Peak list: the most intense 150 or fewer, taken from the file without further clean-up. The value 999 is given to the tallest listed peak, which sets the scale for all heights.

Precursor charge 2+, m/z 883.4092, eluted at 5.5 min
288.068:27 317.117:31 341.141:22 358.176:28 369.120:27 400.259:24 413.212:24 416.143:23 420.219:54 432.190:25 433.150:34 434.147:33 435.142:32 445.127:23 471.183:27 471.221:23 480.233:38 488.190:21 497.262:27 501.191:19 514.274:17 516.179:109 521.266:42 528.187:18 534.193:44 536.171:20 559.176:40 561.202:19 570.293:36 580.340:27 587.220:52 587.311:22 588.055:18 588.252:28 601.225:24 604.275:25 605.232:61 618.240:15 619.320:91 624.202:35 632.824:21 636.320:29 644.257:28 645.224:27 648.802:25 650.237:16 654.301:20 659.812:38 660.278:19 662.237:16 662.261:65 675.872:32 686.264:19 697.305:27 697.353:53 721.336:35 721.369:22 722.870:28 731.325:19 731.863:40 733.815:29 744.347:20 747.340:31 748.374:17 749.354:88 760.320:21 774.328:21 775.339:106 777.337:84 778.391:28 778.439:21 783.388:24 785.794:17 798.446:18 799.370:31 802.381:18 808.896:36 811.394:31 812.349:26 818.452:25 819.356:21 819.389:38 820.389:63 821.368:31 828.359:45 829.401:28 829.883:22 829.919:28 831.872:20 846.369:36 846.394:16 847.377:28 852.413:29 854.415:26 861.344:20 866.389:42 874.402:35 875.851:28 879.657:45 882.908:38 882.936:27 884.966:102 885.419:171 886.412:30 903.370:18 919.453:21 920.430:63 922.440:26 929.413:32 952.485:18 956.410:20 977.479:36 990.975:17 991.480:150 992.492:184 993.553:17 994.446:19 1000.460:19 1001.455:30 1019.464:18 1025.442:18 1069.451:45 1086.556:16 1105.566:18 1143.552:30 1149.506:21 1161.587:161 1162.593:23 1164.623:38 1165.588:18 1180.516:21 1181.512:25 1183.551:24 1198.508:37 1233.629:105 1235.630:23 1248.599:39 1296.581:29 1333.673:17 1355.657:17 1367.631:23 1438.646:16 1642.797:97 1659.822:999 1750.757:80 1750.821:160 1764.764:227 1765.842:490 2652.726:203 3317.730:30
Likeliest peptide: [Carbamidomethyl]-SC[Carbamidomethyl]QTAGIATAESSAQAR
P(correct): 85%
Mods: carbamidomethylation on the N-terminus and carbamidomethylation on C2; Chemical formula: C68H116N24O29S; Observed mass: 1764.804 Da; Residues whose order the peaks leave open: C2-Q3, A10-E11, S12-R17
Peak annotations:
m/z 433.150: b3
m/z 514.274: y5-18
m/z 516.179: b4-18
m/z 534.193: b4
m/z 587.220: b5-18
m/z 605.232: b5
m/z 619.320: y6
m/z 644.257: b6-18
m/z 645.224: b6-17
m/z 662.261: b6
m/z 731.325: y7-17
m/z 747.340: a7
m/z 775.339: b7
m/z 802.381: y8-17
m/z 811.394: y16(2+)
m/z 819.389: y8
m/z 828.359: b8-18
m/z 846.369: b8
m/z 847.377: b8+i
m/z 874.402: precursor-18(2+)
m/z 920.430: y9
m/z 929.413: b9-18
m/z 991.480: y10
m/z 992.492: y10+i
m/z 1000.460: b10-18
m/z 1001.455: b10-17
m/z 1086.556: y11-18
m/z 1143.552: y12-18
m/z 1161.587: y12
m/z 1162.593: y12+i
m/z 1333.673: y14

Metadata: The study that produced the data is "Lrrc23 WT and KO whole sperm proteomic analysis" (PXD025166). Sampled organism(s): Mus musculus. Recorded for this sample: material: sperm; genotype: wild type; extract: urea lysate, trypsin digest. Protein digestion was performed with trypsin. Analysis was carried out on timsTOF Pro.